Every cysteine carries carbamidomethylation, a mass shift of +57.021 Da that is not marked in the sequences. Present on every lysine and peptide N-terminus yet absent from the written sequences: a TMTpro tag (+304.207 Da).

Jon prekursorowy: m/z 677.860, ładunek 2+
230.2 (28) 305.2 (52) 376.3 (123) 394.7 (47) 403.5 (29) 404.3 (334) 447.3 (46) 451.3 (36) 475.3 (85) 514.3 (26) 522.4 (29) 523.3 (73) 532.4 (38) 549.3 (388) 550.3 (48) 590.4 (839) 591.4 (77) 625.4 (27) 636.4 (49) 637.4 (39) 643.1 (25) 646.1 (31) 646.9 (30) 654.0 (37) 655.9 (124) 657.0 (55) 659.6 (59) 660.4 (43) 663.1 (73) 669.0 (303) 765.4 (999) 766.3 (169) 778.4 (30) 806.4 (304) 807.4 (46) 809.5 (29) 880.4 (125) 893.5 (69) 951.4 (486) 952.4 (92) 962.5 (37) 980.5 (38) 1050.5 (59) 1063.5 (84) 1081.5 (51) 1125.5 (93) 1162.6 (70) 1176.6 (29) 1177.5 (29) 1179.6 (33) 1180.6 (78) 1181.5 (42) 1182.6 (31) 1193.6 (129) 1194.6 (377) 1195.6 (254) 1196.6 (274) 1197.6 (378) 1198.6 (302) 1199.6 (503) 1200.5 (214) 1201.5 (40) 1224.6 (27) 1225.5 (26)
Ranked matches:
1. VADSESSTVR - 99%
PTMs: only the fixed ones | Chemical formula: C49[13C]7H96N14[15N]2O22 | Calculated monoisotopic mass: 1353.7061 Da | Bonds covered: 8 of 9 | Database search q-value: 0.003 | Source protein: NHL repeat-containing protein 2 (NHLRC2, Q8NBF2) | Position in protein: 428-437 | Order not fixed by the main ion series: S4-E5
Explained peaks:
  376.3 a1
  404.3 b1
  447.3 a2
  475.3 b2
  549.3 y5
  550.3 y5 iso1
  590.4 b3
  591.4 b3 iso1
  669.0 p-H2O++
  765.4 y7
  766.3 y7 iso1
  778.4 a5
  806.4 b5
  807.4 b5 iso1
  880.4 y8
  893.5 b6
  951.4 y9
  952.4 y9 iso1
  962.5 b7-H2O
  980.5 b7
  1063.5 b8-H2O
  1081.5 b8
  1162.6 b9-H2O
  1180.6 b9
  1181.5 b9 iso1

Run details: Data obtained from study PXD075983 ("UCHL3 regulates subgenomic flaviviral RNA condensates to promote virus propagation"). Sample source (organism): Homo sapiens. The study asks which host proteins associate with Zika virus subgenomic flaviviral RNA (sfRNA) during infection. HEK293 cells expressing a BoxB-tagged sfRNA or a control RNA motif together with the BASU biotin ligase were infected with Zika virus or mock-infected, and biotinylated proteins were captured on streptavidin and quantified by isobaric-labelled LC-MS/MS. Sample conditions: strain: HEK293; material: streptavidin pulldown of cell lysate; extract: biotinylated proteins (BASU proximity labelling, streptavidin enrichment); mixed conditions: ZIKV sfRNA-BoxB or control RNA motif, Zika virus or mock infection. Protease for the digest: trypsin. Instrument used: Q Exactive HF. Fragmentation used: CID. MS2 resolution: low (0.5 m/z tolerance).